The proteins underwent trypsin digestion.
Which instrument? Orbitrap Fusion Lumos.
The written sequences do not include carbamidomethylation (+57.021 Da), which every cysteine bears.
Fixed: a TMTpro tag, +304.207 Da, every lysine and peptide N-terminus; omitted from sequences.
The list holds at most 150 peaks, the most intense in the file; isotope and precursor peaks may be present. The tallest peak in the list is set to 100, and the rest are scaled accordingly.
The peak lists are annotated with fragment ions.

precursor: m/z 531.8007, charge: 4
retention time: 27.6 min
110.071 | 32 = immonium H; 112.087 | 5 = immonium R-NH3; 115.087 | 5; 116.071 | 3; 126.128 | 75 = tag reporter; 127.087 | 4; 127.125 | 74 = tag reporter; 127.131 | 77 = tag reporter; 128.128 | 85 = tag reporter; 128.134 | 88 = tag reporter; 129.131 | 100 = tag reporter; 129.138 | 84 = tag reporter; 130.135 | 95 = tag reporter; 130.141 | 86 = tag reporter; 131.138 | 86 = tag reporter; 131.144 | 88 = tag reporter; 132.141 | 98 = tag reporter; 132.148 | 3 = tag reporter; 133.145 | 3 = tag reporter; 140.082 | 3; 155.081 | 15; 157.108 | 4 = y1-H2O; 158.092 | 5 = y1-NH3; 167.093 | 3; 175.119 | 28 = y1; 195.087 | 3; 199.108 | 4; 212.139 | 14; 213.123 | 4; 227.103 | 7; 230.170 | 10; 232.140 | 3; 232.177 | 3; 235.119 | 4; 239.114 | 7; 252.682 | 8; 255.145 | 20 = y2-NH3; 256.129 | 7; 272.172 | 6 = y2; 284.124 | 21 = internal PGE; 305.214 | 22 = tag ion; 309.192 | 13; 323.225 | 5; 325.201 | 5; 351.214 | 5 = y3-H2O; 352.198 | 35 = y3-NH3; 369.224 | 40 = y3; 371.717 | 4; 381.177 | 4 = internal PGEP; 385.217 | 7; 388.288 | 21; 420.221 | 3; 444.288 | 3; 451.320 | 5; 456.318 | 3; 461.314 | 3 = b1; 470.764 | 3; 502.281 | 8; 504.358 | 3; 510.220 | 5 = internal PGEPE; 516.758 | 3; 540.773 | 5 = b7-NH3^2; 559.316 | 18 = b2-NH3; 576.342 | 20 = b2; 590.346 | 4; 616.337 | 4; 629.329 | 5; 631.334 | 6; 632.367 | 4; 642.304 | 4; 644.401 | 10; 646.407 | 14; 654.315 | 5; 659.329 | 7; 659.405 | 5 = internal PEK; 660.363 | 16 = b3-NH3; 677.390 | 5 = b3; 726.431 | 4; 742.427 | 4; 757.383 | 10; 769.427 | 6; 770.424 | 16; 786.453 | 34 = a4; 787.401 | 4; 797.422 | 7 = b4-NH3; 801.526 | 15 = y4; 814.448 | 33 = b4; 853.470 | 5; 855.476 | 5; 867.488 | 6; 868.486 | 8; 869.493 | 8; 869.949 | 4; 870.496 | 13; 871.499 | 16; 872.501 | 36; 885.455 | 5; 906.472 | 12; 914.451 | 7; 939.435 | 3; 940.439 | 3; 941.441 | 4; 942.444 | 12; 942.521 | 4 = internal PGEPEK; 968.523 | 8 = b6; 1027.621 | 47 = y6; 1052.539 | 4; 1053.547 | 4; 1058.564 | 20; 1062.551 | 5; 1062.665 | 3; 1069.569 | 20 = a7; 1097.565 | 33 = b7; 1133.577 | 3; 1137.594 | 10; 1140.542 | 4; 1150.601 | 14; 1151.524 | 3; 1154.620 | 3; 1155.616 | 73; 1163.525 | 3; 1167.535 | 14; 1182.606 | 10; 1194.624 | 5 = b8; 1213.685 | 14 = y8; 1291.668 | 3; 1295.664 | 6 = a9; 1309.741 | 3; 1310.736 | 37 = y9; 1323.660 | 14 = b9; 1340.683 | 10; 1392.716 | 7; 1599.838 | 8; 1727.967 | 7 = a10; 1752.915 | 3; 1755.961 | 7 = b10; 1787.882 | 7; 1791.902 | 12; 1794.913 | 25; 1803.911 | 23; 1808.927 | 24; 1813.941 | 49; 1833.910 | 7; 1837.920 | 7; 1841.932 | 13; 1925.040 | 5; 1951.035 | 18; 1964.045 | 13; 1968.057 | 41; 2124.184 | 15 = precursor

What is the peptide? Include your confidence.
RDTHPGEPEKPPR
Confidence in the match: 0.99

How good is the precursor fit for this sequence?
From the calculated m/z, 531.8006, an error of +0.2 ppm follows.

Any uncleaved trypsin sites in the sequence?
Yes, 1: after R1.

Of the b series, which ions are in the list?
b1, b2, b3, b4, b6, b7, b8, b9 and b10.